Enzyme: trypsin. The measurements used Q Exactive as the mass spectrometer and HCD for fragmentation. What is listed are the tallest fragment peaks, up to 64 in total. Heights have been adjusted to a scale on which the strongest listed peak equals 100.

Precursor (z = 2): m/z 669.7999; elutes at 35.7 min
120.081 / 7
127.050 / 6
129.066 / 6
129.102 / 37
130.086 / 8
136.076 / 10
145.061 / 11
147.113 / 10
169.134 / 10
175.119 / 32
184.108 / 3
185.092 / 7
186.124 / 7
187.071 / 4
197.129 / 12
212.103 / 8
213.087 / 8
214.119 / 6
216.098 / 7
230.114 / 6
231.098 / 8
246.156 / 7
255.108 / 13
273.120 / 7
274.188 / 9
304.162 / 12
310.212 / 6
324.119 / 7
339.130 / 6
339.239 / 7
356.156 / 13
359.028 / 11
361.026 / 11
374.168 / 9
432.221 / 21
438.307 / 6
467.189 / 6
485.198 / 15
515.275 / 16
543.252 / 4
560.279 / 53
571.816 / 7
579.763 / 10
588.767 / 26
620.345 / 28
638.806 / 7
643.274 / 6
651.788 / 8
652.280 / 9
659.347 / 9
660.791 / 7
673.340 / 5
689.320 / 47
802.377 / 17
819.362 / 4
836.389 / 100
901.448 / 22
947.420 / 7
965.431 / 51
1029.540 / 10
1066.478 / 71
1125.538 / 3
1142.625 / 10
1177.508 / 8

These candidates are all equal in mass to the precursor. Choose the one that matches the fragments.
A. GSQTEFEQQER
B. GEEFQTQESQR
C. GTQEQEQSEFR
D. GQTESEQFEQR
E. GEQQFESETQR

A, sequence GSQTEFEQQER. b and y ions matched: 11 for A, 2 for B, 1 for C, 3 for D and 2 for E.

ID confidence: 99%
Fragment matches:
120.081: immonium F
127.050: b2-H2O
145.061: b2
175.119: y1
212.103: int(QT-H2O)
213.087: int(TE-H2O)
216.098: int(SQ)
230.114: int(QT)
231.098: int(TE)
255.108: b3-H2O
273.120: b3
304.162: y2
356.156: b4-H2O
374.168: b4
432.221: y3
485.198: b5-H2O
543.252: y4-NH3
560.279: y4
588.767: y9-H2O++
660.791: p-H2O++
689.320: y5
819.362: y6-NH3
836.389: y6
947.420: y7-H2O
965.431: y7
1066.478: y8
1177.508: y9-NH3